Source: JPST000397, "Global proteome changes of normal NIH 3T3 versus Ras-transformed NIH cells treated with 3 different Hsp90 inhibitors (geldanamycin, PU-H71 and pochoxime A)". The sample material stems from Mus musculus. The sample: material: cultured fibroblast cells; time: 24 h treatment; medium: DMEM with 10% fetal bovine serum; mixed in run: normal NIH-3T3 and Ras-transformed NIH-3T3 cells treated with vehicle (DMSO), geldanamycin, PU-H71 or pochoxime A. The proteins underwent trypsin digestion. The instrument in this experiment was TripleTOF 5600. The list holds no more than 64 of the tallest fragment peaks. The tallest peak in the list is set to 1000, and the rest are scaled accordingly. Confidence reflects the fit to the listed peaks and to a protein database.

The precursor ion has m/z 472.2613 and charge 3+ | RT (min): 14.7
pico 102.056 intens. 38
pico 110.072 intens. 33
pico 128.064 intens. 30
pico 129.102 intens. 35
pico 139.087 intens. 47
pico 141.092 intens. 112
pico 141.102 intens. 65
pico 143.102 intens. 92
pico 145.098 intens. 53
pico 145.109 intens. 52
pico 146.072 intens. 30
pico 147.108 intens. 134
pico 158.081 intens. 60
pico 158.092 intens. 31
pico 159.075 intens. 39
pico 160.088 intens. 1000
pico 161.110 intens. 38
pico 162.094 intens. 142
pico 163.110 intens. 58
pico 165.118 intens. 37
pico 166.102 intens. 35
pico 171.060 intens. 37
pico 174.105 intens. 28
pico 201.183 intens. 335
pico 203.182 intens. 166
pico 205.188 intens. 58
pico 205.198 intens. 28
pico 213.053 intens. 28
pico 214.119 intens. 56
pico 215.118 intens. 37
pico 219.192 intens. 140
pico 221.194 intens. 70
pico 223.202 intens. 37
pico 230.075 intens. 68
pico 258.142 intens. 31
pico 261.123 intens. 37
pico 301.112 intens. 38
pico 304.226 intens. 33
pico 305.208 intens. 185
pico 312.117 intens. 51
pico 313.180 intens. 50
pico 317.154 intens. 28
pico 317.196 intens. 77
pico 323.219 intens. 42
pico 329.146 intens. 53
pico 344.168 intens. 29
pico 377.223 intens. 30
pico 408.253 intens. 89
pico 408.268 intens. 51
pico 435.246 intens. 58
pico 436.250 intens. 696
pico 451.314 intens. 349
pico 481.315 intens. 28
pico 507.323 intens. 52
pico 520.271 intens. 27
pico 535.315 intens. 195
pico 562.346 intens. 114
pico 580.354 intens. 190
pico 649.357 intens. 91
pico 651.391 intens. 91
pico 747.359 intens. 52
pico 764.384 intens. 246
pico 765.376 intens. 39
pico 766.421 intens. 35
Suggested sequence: [iTRAQ8plex]-MVNDAEK[iTRAQ8plex]
Probability correct: 99%
Next best: none
Chemical formula: C46[13C]14H103N15[15N]2O19S; Precursor error: -8.9 ppm; Share of listed intensity explained: 39%; Protein: Endoplasmic reticulum chaperone BiP (Hspa5, P20029); Position in protein: 542-548; Precursor neutral mass: 1413.762 Da
Matched peaks: 451.314 = y1+, 580.354 = y2+, 651.391 = y3+, 766.421 = y4+, 436.250 = b1+, 535.315 = b2+, 649.357 = b3+, 764.384 = b4+, 562.346 = y2-H2O+, 317.196 = y3-H2O++, 747.359 = b4-NH3+, 408.253 = a1+, 507.323 = a2+, 301.112 = int(NDA), 305.208 = whole tag